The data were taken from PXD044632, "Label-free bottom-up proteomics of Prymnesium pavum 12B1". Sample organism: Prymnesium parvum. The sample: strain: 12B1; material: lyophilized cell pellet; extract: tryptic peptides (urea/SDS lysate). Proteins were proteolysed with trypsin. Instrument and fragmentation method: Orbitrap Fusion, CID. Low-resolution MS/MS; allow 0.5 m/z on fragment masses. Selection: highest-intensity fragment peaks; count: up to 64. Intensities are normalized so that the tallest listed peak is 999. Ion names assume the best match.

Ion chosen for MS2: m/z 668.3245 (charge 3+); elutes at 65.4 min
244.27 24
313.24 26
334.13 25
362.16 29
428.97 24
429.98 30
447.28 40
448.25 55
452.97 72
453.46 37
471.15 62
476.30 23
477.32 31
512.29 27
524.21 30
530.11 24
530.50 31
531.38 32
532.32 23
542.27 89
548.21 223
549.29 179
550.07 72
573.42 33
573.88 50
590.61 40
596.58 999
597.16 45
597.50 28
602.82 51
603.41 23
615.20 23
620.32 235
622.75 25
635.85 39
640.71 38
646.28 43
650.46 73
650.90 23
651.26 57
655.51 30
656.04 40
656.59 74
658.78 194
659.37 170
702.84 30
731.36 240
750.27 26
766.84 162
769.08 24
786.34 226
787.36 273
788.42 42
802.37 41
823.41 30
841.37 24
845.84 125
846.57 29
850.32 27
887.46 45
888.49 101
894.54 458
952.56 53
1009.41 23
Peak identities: 313.24 is b4, 471.15 is b6, 524.21 is b7-H2O, 542.27 is b7, 596.58 is y18 3+, 602.82 is y11 2+, 620.32 is y19 3+, 658.78 is y12-NH3 2+ or y12-H2O 2+, 702.84 is y13 2+, 731.36 is y14 2+, 766.84 is y15 2+, 802.37 is y16 2+, 845.84 is y17 2+, 894.54 is y18 2+
Peptide: GSAPSAAGAEPAFDEAADLKK
Conf.: 0.90
Elemental formula: C86H135N23O32 | Monoisotopic mass: 2001.9643 Da | Precursor mass error: -6.3 ppm | Explained intensity: 50% | Backbone bonds with an ion: 8 of 20 | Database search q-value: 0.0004 | Precursor neutral mass: 2001.952 Da | Residues whose order the peaks leave open: G1-S2, A9-E10, P11-K21